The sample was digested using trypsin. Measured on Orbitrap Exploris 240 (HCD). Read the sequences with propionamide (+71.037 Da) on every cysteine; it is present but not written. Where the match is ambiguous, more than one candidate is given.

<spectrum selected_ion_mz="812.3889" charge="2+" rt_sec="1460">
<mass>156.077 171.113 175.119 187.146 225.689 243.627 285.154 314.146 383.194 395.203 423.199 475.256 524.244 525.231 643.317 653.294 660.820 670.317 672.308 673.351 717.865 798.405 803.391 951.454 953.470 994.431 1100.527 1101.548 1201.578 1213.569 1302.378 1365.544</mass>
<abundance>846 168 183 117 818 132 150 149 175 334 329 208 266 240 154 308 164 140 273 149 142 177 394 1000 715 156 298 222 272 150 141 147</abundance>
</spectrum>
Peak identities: 156.077 [y1], 314.146 [y3], 395.203 [a4], 423.199 [b4], 524.244 [b5], 660.820 [y12-H2O++], 803.391 [prec-H2O++], 953.470 [y9], 1100.527 [y10], 1201.578 [y11]
Ranking: {"GDIHTFPLDLSNSAH": 0.85}
PTMs: none
Chemical formula: C71H106N20O24
Calculated mass: 1622.7689 Da
Error: -3.5 ppm
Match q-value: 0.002
Observed mass: 1622.763 Da
Residues whose order the peaks leave open: G1-H4, P7-N12, S13-A14